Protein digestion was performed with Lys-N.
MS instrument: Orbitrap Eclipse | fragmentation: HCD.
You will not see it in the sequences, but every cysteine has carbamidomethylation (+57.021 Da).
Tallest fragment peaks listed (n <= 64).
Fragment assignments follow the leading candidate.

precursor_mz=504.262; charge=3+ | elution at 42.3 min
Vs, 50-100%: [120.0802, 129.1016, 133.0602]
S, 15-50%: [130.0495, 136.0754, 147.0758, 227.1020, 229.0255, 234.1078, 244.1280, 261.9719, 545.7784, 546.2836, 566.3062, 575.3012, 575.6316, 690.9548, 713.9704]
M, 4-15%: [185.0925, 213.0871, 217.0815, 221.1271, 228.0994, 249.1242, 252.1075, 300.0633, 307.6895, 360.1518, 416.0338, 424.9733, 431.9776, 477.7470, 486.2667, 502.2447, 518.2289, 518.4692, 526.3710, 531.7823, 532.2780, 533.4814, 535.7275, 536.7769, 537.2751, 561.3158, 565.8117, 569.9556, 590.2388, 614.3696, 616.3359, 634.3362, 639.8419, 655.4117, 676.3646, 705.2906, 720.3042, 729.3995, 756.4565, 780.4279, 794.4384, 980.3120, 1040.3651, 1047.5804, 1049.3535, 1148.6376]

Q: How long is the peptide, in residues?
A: The peptide is 14 residues long.

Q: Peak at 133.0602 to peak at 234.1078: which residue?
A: The observed gap, 101.0476, agrees with the residue mass of threonine (T), 101.0477.

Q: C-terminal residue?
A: Asparagine, i.e. N.

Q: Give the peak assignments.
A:
y1	133.0602
y2	234.1078
b2++	129.1016
b5	526.3710
b6	655.4117
b7	756.4565
b10	1047.5804
b11	1148.6376
y2-NH3	217.0815
y6-H2O	590.2388
b11-H2O++	565.8117
b11-NH3++	566.3062
imm(F)	120.0802

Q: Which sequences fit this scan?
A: KKGVLETFSGTETN (prob. 0.99)

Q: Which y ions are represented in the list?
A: y1 and y2.